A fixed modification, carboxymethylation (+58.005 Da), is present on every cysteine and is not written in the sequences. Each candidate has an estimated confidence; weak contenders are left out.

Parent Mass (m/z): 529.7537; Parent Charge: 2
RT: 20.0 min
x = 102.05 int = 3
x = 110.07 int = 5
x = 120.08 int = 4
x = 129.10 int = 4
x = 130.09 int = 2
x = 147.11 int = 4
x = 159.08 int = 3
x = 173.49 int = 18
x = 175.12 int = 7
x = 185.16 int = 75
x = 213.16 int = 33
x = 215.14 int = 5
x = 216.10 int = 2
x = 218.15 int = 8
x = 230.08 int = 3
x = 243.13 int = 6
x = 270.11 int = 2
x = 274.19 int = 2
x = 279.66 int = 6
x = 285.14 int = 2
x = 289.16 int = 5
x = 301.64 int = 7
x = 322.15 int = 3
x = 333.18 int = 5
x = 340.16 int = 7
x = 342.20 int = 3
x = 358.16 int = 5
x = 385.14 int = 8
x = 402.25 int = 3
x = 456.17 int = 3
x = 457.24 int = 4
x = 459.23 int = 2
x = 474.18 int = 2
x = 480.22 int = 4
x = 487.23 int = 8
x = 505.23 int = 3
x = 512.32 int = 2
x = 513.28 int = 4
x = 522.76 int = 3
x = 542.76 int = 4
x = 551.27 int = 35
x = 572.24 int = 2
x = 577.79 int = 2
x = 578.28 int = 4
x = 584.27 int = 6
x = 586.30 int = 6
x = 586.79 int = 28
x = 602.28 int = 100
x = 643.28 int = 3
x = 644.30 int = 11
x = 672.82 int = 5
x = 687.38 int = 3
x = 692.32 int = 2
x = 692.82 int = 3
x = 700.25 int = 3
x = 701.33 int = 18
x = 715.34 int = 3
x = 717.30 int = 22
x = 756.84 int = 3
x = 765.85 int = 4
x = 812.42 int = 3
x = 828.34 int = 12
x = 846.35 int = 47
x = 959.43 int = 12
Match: VLEDPGDDAK, probability 0.99
Formula: C44H71N11O19; Monoisotopic mass: 1057.4928 Da; Backbone bonds with an ion: 8 of 9; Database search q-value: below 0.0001; Residues the ladder does not order: G6-D7
Peak identities:
x = 102.05 int = 3 label = Imm-E
x = 110.07 int = 5 label = ?
x = 120.08 int = 4 label = ?
x = 129.10 int = 4 label = y1-18
x = 130.09 int = 2 label = y1-17
x = 147.11 int = 4 label = y1
x = 159.08 int = 3 label = ?
x = 173.49 int = 18 label = ?
x = 175.12 int = 7 label = ?
x = 185.16 int = 75 label = a2
x = 213.16 int = 33 label = b2
x = 215.14 int = 5 label = internal LE-28
x = 216.10 int = 2 label = ?
x = 218.15 int = 8 label = y2
x = 230.08 int = 3 label = ?
x = 243.13 int = 6 label = internal LE
x = 270.11 int = 2 label = internal DPG
x = 274.19 int = 2 label = ?
x = 279.66 int = 6 label = ?
x = 285.14 int = 2 label = ?
x = 289.16 int = 5 label = ?
x = 301.64 int = 7 label = y6^2+
x = 322.15 int = 3 label = ?
x = 333.18 int = 5 label = y3
x = 340.16 int = 7 label = ?
x = 342.20 int = 3 label = b3
x = 358.16 int = 5 label = internal LED
x = 385.14 int = 8 label = internal DPGD
x = 402.25 int = 3 label = ?
x = 456.17 int = 3 label = internal PGDDA
x = 457.24 int = 4 label = ?
x = 459.23 int = 2 label = ?
x = 474.18 int = 2 label = ?
x = 480.22 int = 4 label = y9^2+
x = 487.23 int = 8 label = ?
x = 505.23 int = 3 label = y5
x = 512.32 int = 2 label = ?
x = 513.28 int = 4 label = ?
x = 522.76 int = 3 label = ?
x = 542.76 int = 4 label = ?
x = 551.27 int = 35 label = ?
x = 572.24 int = 2 label = ?
x = 577.79 int = 2 label = ?
x = 578.28 int = 4 label = ?
x = 584.27 int = 6 label = y6-18
x = 586.30 int = 6 label = ?
x = 586.79 int = 28 label = ?
x = 602.28 int = 100 label = y6
x = 643.28 int = 3 label = ?
x = 644.30 int = 11 label = ?
x = 672.82 int = 5 label = ?
x = 687.38 int = 3 label = ?
x = 692.32 int = 2 label = ?
x = 692.82 int = 3 label = ?
x = 700.25 int = 3 label = ?
x = 701.33 int = 18 label = ?
x = 715.34 int = 3 label = ?
x = 717.30 int = 22 label = y7
x = 756.84 int = 3 label = ?
x = 765.85 int = 4 label = ?
x = 812.42 int = 3 label = ?
x = 828.34 int = 12 label = y8-18
x = 846.35 int = 47 label = y8
x = 959.43 int = 12 label = y9

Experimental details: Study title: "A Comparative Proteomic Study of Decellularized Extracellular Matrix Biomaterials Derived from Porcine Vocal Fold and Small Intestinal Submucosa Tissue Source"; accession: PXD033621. Origin (species): Sus scrofa. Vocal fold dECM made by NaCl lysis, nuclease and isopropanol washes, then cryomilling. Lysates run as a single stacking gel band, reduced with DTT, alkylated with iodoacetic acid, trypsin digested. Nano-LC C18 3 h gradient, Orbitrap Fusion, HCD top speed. Recorded for this sample: material: vocal fold; treatment: native (not decellularized). The proteins underwent trypsin digestion. For these measurements the instrument was Orbitrap Fusion.